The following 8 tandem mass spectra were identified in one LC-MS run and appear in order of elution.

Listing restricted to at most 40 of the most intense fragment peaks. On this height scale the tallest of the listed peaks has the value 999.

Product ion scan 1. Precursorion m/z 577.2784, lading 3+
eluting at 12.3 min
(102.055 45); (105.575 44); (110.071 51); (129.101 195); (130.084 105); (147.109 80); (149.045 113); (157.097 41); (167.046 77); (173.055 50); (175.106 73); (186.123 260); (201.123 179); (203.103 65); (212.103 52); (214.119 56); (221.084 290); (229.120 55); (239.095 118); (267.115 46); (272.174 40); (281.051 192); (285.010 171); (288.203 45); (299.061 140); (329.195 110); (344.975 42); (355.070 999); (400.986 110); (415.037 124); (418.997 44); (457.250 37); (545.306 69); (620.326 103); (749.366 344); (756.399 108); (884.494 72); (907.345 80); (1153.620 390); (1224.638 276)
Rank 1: TTDGEPNEKDALQPGR selected as M+2
Match confidence: 0.90
Alternative assignments: none close
Calculated monoisotopic mass: 1726.8122 Da
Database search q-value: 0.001
Matched peaks: 102.055 = imm E, 175.106 = a2, 203.103 = b2, 329.195 = y3, 457.250 = y4, 756.399 = y7, 884.494 = y8, 1224.638 = y11

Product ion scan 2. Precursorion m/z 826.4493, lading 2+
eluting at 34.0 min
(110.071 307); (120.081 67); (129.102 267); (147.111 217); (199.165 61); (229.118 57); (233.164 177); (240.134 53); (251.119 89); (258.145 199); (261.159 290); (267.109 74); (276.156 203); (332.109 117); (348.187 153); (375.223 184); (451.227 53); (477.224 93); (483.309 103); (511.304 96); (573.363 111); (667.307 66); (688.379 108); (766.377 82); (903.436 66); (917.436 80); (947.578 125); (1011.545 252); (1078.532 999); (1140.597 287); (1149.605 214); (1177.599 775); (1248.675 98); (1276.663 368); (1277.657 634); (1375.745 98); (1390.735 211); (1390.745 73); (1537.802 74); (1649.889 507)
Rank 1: LFLHESVHDVVVEK selected as M+1
Match confidence: 0.99
Alternative assignments: none close
Calculated monoisotopic mass: 1649.8777 Da
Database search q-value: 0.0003
Matched peaks: 110.071 = imm H, 120.081 = imm F, 129.102 = y1-H2O, 147.111 = y1, 229.118 = VE internal, 233.164 = a2, 258.145 = y2-H2O, 261.159 = b2, 267.109 = HE internal, 276.156 = y2, 375.223 = y3, 451.227 = VHDV internal, 483.309 = a4, 511.304 = b4, 573.363 = y5, 688.379 = y6, 1011.545 = y9, 1078.532 = b9, 1140.597 = y10, 1149.605 = a10, 1177.599 = b10, 1248.675 = a11, 1276.663 = b11, 1277.657 = y11, 1375.745 = b12, 1390.735 = y12, 1537.802 = y13

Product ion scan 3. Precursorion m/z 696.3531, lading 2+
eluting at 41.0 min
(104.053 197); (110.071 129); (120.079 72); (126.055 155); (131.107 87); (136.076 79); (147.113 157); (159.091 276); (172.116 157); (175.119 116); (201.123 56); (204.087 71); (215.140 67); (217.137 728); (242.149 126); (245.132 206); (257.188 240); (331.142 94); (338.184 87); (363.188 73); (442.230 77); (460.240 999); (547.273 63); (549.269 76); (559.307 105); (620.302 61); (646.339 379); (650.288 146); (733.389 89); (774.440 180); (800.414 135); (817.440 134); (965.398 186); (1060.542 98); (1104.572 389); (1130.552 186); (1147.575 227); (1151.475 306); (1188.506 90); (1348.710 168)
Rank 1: MLSGWK[+43.0058]SVPSEK
Match confidence: 0.90
Alternative assignments: none close
Calculated monoisotopic mass: 1390.6915 Da
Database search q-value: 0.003
Matched peaks: 104.053 = imm M, 147.113 = y1, 159.091 = imm W, 201.123 = LS internal, 217.137 = a2, 245.132 = b2, 331.142 = SGW internal, 363.188 = y3, 442.230 = y4-H2O, 460.240 = y4, 559.307 = y5, 646.339 = y6, 800.414 = y7-NH3, 817.440 = y7, 1060.542 = y9, 1130.552 = y10-NH3, 1147.575 = y10

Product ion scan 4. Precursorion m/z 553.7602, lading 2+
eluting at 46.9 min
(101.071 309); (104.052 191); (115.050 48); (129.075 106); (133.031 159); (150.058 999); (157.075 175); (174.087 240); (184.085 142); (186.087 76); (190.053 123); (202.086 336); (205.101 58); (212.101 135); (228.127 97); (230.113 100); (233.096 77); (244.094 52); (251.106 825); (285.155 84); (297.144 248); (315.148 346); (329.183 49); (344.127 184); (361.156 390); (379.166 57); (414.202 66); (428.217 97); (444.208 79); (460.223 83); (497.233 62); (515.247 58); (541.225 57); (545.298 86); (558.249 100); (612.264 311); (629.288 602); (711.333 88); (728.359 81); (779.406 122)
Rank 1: NSIENAVQTM
Match confidence: 0.99
Alternative assignments: none close
Calculated monoisotopic mass: 1105.5074 Da
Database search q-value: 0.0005
Matched peaks: 101.071 = imm Q, 104.052 = imm M, 150.058 = y1, 174.087 = a2, 186.087 = NA internal, 202.086 = b2, 212.101 = QT-H2O internal, 230.113 = QT internal, 233.096 = y2-H2O, 244.094 = EN internal, 251.106 = y2, 285.155 = NAV internal, 329.183 = VQT internal, 361.156 = y3-H2O, 379.166 = y3, 444.208 = b4, 460.223 = y4-H2O, 541.225 = b5-NH3, 558.249 = b5, 612.264 = b6-NH3, 629.288 = b6, 711.333 = b7-NH3, 728.359 = b7

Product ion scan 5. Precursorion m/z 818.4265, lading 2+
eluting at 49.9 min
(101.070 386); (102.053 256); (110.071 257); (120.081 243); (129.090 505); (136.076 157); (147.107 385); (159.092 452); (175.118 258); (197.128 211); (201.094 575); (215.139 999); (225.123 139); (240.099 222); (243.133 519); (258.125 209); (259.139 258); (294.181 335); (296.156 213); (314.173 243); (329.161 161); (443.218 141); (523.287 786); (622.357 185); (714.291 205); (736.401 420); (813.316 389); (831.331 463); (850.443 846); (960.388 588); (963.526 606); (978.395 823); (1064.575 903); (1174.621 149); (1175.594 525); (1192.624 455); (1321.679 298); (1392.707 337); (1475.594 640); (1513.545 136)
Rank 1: ELAEQTLNNVTQFK selected as M+1
Match confidence: 0.99
Alternative assignments: none close
Calculated monoisotopic mass: 1633.8312 Da
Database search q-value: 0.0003
Matched peaks: 101.070 = imm Q, 120.081 = imm F, 215.139 = a2, 225.123 = b2-H2O, 243.133 = b2, 294.181 = y2, 314.173 = b3, 443.218 = b4, 523.287 = y4, 622.357 = y5, 736.401 = y6, 850.443 = y7, 963.526 = y8, 1064.575 = y9, 1174.621 = y10-H2O, 1175.594 = y10-NH3, 1192.624 = y10, 1321.679 = y11, 1392.707 = y12

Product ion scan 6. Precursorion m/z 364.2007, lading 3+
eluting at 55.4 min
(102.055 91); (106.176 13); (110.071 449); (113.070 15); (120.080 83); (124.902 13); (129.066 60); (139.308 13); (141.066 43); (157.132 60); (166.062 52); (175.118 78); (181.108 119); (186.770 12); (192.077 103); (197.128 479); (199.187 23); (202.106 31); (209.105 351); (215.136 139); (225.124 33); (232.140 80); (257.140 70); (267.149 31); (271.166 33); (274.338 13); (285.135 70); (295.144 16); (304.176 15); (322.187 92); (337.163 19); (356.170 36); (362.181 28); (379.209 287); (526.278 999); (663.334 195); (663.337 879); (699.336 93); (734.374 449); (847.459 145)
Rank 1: ELLAHFFGR selected as M+1
Match confidence: 0.99
Alternative assignments: none close
Calculated monoisotopic mass: 1088.5767 Da
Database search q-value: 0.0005
Matched peaks: 102.055 = a1, 110.071 = imm H, 120.080 = imm F, 175.118 = y1, 181.108 = AH-CO internal, 209.105 = AH internal, 225.124 = b2-H2O, 232.140 = y2, 257.140 = HF-CO internal, 267.149 = FF-CO internal, 285.135 = HF internal, 295.144 = FF internal, 322.187 = LAH internal, 356.170 = AHF internal, 362.181 = y3-NH3, 379.209 = y3, 526.278 = y4, 663.337 = y5, 734.374 = y6, 847.459 = y7

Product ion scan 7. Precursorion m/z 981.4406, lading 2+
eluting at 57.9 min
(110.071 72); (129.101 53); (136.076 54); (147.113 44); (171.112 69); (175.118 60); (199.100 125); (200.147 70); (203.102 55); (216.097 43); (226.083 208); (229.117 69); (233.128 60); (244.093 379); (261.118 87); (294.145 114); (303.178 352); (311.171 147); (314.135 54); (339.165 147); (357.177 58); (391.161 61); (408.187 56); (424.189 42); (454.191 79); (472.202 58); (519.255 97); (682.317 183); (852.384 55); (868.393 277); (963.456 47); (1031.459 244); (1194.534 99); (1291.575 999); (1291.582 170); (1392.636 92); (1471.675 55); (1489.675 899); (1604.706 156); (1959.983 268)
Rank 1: ENIDPTPYYWYTDQR selected as M+1
Match confidence: 0.99
Alternative assignments: none close
Calculated monoisotopic mass: 1959.8639 Da
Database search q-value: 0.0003
Matched peaks: 136.076 = imm Y, 175.118 = y1, 216.097 = a2, 226.083 = b2-H2O, 229.117 = ID internal, 244.093 = b2, 303.178 = y2, 314.135 = DPT internal, 339.165 = b3-H2O, 357.177 = b3, 424.189 = PYY internal, 454.191 = b4-H2O, 472.202 = b4, 519.255 = y4, 682.317 = y5, 868.393 = y6, 1031.459 = y7, 1194.534 = y8, 1291.575 = y9, 1392.636 = y10, 1471.675 = y11-H2O, 1489.675 = y11, 1604.706 = y12

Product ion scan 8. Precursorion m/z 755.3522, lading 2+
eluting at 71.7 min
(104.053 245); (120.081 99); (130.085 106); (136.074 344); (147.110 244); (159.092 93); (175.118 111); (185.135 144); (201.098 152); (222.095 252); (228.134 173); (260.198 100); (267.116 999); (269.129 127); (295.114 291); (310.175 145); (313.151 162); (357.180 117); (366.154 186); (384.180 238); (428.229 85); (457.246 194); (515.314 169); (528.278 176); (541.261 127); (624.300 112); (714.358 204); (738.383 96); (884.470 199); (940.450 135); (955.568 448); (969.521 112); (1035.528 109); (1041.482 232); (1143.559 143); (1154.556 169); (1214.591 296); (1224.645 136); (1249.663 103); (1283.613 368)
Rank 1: MYAEEGIWAFYK selected as M+2
Match confidence: 0.99
Alternative assignments: none close
Calculated monoisotopic mass: 1506.6853 Da
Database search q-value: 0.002
Matched peaks: 104.053 = imm M, 120.081 = imm F, 130.085 = y1-NH3, 136.074 = imm Y, 147.110 = y1, 159.092 = imm W, 267.116 = a2, 295.114 = b2, 310.175 = y2, 366.154 = b3, 428.229 = GIWA internal, 457.246 = y3, 528.278 = y4, 714.358 = y5, 884.470 = y7

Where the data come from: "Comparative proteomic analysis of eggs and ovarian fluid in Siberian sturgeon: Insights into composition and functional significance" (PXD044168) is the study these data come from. Sample from Acipenser baerii. For digestion, trypsin was used. MS instrument: Orbitrap Exploris 480.